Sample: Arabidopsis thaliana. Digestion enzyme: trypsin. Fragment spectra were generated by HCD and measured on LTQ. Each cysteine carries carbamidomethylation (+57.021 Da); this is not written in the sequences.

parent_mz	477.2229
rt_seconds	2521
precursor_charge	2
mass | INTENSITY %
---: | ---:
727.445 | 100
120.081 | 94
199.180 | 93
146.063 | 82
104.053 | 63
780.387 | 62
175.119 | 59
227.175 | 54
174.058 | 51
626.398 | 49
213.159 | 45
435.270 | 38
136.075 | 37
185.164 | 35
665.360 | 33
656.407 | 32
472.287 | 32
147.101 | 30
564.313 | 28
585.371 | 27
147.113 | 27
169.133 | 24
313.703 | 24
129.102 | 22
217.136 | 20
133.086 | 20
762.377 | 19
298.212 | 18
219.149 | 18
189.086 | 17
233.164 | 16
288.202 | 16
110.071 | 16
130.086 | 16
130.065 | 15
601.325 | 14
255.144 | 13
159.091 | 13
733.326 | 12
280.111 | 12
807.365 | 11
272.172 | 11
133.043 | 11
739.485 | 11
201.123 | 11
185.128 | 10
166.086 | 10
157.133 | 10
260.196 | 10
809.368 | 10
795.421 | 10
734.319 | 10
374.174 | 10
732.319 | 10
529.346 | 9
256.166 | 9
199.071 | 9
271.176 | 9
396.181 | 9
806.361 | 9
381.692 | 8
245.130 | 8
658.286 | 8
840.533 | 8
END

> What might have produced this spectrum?
(ac)-MDTEFLR (near certain)

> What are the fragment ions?
104.05	immonium M
120.08	immonium F
146.06	a1
174.06	b1
175.12	y1
271.18	y2-NH3
288.20	y2
381.69	y6-H2O^2
435.27	y3
564.31	y4
665.36	y5
762.38	y6-H2O
780.39	y6

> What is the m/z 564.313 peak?
m/z 564.313: y4, the last 4 residues (EFLR), charge 1+.

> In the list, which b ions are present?
b1.

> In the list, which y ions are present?
y1, y2, y3, y4, y5 and y6.